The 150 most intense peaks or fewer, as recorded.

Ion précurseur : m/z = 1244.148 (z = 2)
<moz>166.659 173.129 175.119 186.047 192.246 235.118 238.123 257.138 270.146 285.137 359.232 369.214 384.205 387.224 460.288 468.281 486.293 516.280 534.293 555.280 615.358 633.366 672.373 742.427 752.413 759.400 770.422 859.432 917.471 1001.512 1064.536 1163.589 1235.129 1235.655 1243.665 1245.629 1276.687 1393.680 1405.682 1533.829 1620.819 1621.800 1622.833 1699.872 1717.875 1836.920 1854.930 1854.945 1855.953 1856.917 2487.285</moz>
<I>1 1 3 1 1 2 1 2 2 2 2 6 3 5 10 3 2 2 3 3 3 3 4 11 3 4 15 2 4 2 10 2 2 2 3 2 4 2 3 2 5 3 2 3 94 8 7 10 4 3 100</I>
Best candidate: VTSVVFHPSQELVFSASPDATIR
Estimated confidence: 99%
Calculated mass: 2486.2805 Da | Matched intensity: 87% | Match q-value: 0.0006 | Protein: Pre-mRNA-processing factor 19 (Prpf19, Q99KP6) | Species: Mus musculus | Observed mass: 2486.281 Da
What each peak is: a2 = 173.129, y1 = 175.119, int. HP = 235.118, int. FH-CO = 257.138, b3-H2O = 270.146, int. FH = 285.137, a4 = 359.232, b4-H2O = 369.214, int. VFH = 384.205, b4 = 387.224, y4 = 460.288, b5-H2O = 468.281, b5 = 486.293, int. PSQEL = 555.280, b6-H2O = 615.358, b6 = 633.366, y6 = 672.373, a7 = 742.427, b7-H2O = 752.413, y7 = 759.400, b7 = 770.422, y16²⁺ = 859.432, y9 = 917.471, y18²⁺ = 1001.512, y10 = 1064.536, precursor-H2O²⁺ = 1235.129, y12 = 1276.687, y15 = 1620.819, y16-H2O = 1699.872, y16 = 1717.875, y17-H2O = 1836.920, y17 = 1854.930, precursor = 2487.285

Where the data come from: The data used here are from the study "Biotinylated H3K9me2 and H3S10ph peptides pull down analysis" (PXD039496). Source organism: Mus musculus. Experimental condition: strain: EGFP-SSC cell line; material: spermatogonial stem cell lysate; treatment: H3S10ph peptide bait; time: 48 h differentiation co-culture; extract: biotin-streptavidin peptide pull-down, on-bead digest. Protease: trypsin. Data were collected on Orbitrap Fusion Lumos. These are deconvoluted peaks, so an ion of higher charge, the precursor included, can appear at its 1+ m/z.